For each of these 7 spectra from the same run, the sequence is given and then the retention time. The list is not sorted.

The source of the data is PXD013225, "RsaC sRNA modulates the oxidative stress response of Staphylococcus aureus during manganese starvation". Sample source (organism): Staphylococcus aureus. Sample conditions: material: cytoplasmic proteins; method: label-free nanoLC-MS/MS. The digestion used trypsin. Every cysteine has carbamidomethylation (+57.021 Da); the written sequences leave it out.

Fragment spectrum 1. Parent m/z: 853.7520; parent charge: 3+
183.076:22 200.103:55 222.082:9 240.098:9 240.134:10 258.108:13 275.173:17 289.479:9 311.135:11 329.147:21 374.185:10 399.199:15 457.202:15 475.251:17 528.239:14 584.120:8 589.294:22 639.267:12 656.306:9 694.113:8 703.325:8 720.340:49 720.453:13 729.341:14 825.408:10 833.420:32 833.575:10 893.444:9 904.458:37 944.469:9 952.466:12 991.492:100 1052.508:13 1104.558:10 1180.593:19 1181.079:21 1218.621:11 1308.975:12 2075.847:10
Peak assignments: 991.492 is y(9), 200.103 is b(2), 720.340 is y(6), 904.458 is y(8), 833.420 is y(7), 589.294 is y(5), 183.076 is b(2)-NH3, 329.147 is b(3), 1180.593 is y(21)^2, 475.251 is y(4), 275.173 is y(2), 399.199 is QAQA internal, 457.202 is b(4), 528.239 is b(5), 258.108 is QE internal, 952.466 is y(17)^2, 639.267 is b(6)-NH3, 311.135 is b(3)-H2O, 1218.621 is y(11), 1104.558 is y(10), 656.306 is b(6), 240.098 is QE-H2O internal
Leading candidate: AQEQAQAIEKDENISALMNAEQK
Confidence in the match: 0.99
Could also be: none close
RT (min): 110.5

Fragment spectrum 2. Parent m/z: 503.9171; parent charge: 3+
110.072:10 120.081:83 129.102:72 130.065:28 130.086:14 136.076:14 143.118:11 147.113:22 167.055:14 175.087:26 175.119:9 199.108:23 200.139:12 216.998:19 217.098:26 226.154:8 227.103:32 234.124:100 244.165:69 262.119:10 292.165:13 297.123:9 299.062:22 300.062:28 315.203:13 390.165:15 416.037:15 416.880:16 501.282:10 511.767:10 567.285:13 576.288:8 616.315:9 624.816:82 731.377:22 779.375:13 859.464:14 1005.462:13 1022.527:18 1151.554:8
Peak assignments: 234.124 is a(2), 120.081 is immonium F, 624.816 is y(10)^2, 129.102 is y(1)-H2O, 244.165 is y(2), 227.103 is PE internal, 199.108 is PE-CO internal, 147.113 is y(1), 731.377 is y(6), 1022.527 is y(8), 416.880 is y(10)^3, 390.165 is PEY internal, 130.086 is y(1)-NH3, 136.076 is immonium Y, 859.464 is y(7), 315.203 is y(3), 779.375 is b(6), 292.165 is YK internal, 567.285 is y(9)-H2O^2, 262.119 is b(2), 511.767 is y(8)^2, 501.282 is y(4), 1151.554 is y(9), 576.288 is y(9)^2, 226.154 is y(2)-H2O
Leading candidate: NFPEYKTEWAPK
Confidence in the match: 0.99
Could also be: none close
RT (min): 101.3

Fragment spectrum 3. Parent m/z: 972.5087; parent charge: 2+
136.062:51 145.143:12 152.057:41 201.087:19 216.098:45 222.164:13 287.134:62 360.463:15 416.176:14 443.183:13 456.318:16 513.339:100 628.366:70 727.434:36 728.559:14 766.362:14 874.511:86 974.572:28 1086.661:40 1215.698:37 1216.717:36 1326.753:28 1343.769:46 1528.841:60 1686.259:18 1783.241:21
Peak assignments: 513.339 is y(5), 874.511 is y(8), 628.366 is y(6), 287.134 is b(3), 1528.841 is y(14), 1343.769 is y(12), 216.098 is b(2), 1086.661 is y(10), 1215.698 is y(11), 727.434 is y(7), 201.087 is AE internal, 456.318 is y(4), 416.176 is b(4)
Leading candidate: TNAEGQQEIVFVDGPVIK
Confidence in the match: 0.99
Could also be: none close
RT (min): 118.6

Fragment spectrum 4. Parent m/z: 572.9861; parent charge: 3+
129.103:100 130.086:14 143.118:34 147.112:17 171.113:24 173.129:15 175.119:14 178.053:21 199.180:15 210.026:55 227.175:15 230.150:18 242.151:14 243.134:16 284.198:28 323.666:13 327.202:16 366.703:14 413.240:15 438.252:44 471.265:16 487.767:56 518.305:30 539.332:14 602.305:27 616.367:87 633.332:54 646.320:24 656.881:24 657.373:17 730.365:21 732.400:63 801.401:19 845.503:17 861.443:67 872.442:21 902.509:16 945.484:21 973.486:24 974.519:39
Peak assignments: 129.103 is y(1)-H2O, 616.367 is y(6), 602.305 is b(5), 973.486 is b(9), 730.365 is b(6), 872.442 is b(8), 945.484 is a(9), 801.401 is b(7), 230.150 is y(2)-H2O, 845.503 is y(8), 147.112 is y(1), 471.265 is b(4), 327.202 is TKP internal, 130.086 is y(1)-NH3
Leading candidate: VRNTMQAATKPGITTK
Confidence in the match: 0.99
Could also be: none close
Likely co-fragmented peptide: GLLEVDKQSR, 2+, precursor 572.82. Ions: 171.113 is b(2), 175.119 is y(1), 284.198 is b(3), 413.240 is b(4), 518.305 is y(4), 633.332 is y(5), 732.400 is y(6), 861.443 is y(7), 974.519 is y(8)
RT (min): 66.8

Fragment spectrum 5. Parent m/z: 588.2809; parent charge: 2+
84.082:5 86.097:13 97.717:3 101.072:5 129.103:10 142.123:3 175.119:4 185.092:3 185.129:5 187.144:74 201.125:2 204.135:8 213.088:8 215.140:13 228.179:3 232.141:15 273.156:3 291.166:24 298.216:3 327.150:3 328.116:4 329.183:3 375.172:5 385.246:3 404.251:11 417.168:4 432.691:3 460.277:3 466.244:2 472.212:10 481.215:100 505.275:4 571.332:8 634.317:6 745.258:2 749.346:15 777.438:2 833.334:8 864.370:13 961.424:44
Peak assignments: 481.215 is y(8)^2, 187.144 is a(2), 961.424 is y(8), 749.346 is y(6), 215.140 is b(2), 864.370 is y(7), 86.097 is immonium L/I, 472.212 is y(8)-H2O^2, 129.103 is y(1)-H2O, 213.088 is PD internal, 634.317 is y(5), 84.082 is immonium K-NH3, 375.172 is y(6)^2, 505.275 is y(4), 328.116 is PDD internal, 432.691 is y(7)^2, 185.092 is PD-CO internal
Leading candidate: TIPDDESRDK
Confidence in the match: 0.99
Could also be: none close
RT (min): 28.5

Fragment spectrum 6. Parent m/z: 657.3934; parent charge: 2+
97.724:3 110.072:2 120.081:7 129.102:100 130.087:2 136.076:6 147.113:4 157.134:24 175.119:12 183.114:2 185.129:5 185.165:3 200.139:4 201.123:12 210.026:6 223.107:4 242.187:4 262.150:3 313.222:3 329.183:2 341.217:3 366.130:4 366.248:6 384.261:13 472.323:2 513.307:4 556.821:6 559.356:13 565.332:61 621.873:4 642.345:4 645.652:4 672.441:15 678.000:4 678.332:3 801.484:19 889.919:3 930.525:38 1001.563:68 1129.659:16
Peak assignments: 1001.563 is y(9), 565.332 is y(10)^2, 930.525 is y(8), 157.134 is a(2), 801.484 is y(7), 1129.659 is y(10), 672.441 is y(6), 384.261 is b(4), 559.356 is y(5), 175.119 is y(1), 201.123 is IS internal, 366.248 is b(4)-H2O, 556.821 is y(10)-NH3^2, 185.129 is b(2), 513.307 is b(5), 642.345 is b(6), 200.139 is KA internal, 242.187 is IK internal, 621.873 is y(11)^2, 313.222 is b(3), 183.114 is IS-H2O internal, 472.323 is y(4), 329.183 is KAE internal
Leading candidate: AIKAEEISALLR
Confidence in the match: 0.99
Could also be: none close
RT (min): 130.5

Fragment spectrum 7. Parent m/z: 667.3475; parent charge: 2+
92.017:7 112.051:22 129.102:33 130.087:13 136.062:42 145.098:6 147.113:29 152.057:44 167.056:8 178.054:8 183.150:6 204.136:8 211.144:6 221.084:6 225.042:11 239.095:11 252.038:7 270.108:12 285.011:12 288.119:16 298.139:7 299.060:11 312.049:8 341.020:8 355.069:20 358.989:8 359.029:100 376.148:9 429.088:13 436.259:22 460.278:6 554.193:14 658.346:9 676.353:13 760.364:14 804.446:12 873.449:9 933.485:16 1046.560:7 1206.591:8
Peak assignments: 129.102 is y(1)-H2O, 147.113 is y(1), 933.485 is y(8), 288.119 is b(3), 676.353 is y(6), 130.087 is y(1)-NH3, 270.108 is b(3)-H2O, 804.446 is y(7), 658.346 is b(6), 460.278 is y(4), 145.098 is a(2)
Leading candidate: ATDIEKTDEAIK
Confidence in the match: 0.99
Could also be: none close
RT (min): 54.9